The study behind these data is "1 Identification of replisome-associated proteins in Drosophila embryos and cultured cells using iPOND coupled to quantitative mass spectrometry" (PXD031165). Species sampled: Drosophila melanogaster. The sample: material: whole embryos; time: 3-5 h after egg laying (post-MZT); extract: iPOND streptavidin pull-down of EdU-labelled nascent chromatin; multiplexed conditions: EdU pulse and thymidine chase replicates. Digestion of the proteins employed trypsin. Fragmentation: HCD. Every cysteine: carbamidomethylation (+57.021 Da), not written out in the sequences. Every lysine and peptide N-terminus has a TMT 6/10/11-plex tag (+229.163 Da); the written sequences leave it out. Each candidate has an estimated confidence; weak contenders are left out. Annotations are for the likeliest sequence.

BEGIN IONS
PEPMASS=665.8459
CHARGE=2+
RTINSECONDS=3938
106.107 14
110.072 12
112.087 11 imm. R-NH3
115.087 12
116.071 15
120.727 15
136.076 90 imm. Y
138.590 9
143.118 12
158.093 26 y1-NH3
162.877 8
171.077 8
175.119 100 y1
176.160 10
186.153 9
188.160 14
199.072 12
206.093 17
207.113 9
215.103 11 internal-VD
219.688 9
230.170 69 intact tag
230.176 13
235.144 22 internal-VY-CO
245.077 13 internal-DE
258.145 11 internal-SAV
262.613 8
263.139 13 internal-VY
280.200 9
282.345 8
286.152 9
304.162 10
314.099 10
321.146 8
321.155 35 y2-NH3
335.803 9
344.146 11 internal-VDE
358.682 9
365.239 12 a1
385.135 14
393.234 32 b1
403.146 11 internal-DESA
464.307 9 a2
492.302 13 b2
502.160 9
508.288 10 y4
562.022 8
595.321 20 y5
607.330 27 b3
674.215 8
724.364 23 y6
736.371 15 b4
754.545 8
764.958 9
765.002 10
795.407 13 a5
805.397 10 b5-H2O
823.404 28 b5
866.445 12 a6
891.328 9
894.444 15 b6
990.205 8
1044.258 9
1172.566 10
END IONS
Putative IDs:
  YVDESAVYR - firm, 99%
Calculated monoisotopic mass: 1329.6768 Da
Error: +0.4 ppm
Explained intensity: 63%
Source protein: Mediator of RNA polymerase II transcription subunit 14 (MED14, Q9W0P8)
Position in protein: 995-1003
Organism: Drosophila melanogaster
Neutral mass: 1329.677 Da